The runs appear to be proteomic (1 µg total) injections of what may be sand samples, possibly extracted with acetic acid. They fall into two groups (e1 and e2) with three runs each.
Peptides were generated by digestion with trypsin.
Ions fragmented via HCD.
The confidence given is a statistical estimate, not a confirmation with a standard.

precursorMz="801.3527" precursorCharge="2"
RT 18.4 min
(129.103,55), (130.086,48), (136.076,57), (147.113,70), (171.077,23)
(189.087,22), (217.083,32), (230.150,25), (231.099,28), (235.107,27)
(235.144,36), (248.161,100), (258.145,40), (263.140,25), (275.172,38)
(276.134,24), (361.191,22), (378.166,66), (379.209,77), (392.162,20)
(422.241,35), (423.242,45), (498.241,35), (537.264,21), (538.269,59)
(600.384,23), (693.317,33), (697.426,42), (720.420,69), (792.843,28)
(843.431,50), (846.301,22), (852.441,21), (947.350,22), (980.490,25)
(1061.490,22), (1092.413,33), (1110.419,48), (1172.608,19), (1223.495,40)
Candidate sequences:
#1 TDSTCNHSTYIMTK, 99%
Modifications: none
Formula: C65H104N18O25S2
Calculated monoisotopic mass: 1600.6861 Da
Backbone bonds with an ion: 9 of 13
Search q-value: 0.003
Observed mass: 1600.691 Da
Order taken from the database: T1-D2, S3-N6
Fragment assignments:
(129.103,55) "y1-H2O", (130.086,48) "y1-NH3", (136.076,57) "Imm-Y", (147.113,70) "y1", (171.077,23) "unassigned"
(189.087,22) "a2", (217.083,32) "b2", (230.150,25) "y2-H2O", (231.099,28) "unassigned", (235.107,27) "unassigned"
(235.144,36) "unassigned", (248.161,100) "y2", (258.145,40) "unassigned", (263.140,25) "unassigned", (275.172,38) "unassigned"
(276.134,24) "unassigned", (361.191,22) "y3-H2O", (378.166,66) "unassigned", (379.209,77) "unassigned", (392.162,20) "unassigned"
(422.241,35) "unassigned", (423.242,45) "unassigned", (498.241,35) "unassigned", (537.264,21) "unassigned", (538.269,59) "unassigned"
(600.384,23) "unassigned", (693.317,33) "y12 2+", (697.426,42) "unassigned", (720.420,69) "unassigned", (792.843,28) "prec-NH3 2+"
(843.431,50) "y7", (846.301,22) "b8", (852.441,21) "unassigned", (947.350,22) "b9", (980.490,25) "y8"
(1061.490,22) "unassigned", (1092.413,33) "b10-H2O", (1110.419,48) "b10", (1172.608,19) "unassigned", (1223.495,40) "b11"